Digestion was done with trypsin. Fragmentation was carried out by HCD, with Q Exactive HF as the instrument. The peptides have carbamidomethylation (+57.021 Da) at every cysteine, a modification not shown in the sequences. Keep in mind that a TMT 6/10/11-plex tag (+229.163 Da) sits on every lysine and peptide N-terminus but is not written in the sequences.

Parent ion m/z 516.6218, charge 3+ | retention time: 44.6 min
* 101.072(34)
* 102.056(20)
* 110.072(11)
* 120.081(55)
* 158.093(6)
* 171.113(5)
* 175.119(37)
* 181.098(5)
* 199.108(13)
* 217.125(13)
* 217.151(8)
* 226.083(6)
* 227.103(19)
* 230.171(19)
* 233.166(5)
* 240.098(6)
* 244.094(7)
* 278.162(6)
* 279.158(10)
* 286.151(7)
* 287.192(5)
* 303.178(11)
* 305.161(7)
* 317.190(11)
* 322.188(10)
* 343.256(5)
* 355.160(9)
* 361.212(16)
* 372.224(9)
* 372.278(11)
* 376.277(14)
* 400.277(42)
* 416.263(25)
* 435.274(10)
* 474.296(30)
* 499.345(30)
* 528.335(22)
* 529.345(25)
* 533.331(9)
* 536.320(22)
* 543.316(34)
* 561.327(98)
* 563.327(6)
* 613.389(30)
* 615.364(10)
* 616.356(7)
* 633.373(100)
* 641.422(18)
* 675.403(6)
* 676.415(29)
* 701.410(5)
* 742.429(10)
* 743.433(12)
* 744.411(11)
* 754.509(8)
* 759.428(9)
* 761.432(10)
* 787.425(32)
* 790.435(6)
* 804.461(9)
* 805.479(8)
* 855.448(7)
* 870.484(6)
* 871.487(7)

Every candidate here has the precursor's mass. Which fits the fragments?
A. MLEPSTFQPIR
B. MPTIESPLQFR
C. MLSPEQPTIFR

Result: C, MLSPEQPTIFR.

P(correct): 99%
Labelled peaks:
101.072,immonium Q
102.056,immonium E
120.081,immonium F
158.093,y(1)-NH3
171.113,internal-PT-CO
175.119,y(1)
181.098,internal-PT-H2O
199.108,internal-PT
227.103,internal-PE
230.171,tag ion
305.161,y(2)-NH3
317.190,y(5)²⁺
322.188,y(2)
355.160,internal-PEQ
361.212,b(1)
435.274,y(3)
474.296,b(2)
533.331,a(3)
536.320,y(4)
543.316,b(3)-H2O
561.327,b(3)
615.364,y(5)-H2O
633.373,y(5)
744.411,y(6)-NH3
759.428,a(5)
761.432,y(6)
787.425,b(5)